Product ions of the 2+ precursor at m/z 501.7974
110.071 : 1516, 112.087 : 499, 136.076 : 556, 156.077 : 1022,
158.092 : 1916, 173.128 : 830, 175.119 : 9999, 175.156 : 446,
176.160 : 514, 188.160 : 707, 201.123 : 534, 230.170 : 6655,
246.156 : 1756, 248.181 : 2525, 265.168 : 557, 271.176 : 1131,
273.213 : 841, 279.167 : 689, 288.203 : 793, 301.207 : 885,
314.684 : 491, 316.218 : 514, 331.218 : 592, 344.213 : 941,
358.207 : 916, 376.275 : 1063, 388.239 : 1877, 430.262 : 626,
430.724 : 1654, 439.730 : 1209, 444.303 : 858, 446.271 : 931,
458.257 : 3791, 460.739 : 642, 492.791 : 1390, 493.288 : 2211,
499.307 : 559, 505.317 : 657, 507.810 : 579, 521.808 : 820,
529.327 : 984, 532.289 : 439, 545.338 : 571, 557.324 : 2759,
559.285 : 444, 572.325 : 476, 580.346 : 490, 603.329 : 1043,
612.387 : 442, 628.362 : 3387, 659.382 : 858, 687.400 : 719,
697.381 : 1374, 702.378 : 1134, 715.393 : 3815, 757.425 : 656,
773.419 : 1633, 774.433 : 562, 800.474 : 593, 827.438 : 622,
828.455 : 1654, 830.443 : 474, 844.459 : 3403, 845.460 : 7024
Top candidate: [+229.1629]-NNVASLR
Estimated probability: 0.99
Chemical formula: C39[13C]4H76N13[15N]O13
Calculated monoisotopic mass: 1001.5821 Da
Error: -1.8 ppm
Bonds covered: 6 of 6
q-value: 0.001
Taxon: Mus musculus
Neutral mass: 1001.580 Da
Residues whose order the peaks leave open: none
Annotated peaks:
175.119 y1
288.203 y2
446.271 y4
545.338 y5
659.382 y6
344.213 b1
458.257 b2
557.324 b3
628.362 b4
715.393 b5
158.092 y1-NH3
271.176 y2-NH3
358.207 y3-NH3
697.381 b5-H2O
316.218 a1
430.262 a2
529.327 a3
687.400 a5
492.791 precursor-H2O²⁺
493.288 precursor-NH3²⁺
173.128 int SL-CO
201.123 int SL
112.087 R-NH3 immonium
230.170 cleaved tag

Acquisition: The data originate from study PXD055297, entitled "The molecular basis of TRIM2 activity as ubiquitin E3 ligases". Organisms in this study: Homo sapiens and Mus musculus. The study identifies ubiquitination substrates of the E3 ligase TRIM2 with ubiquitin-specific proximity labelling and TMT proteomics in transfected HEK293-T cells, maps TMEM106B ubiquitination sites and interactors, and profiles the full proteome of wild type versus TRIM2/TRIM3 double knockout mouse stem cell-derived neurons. Conditions of this sample: method: TMT isobaric labelling, high pH reversed-phase fractionation, nanoLC-MS/MS DDA; fraction: fraction 7. The proteins had been digested by trypsin. Fragmented by HCD.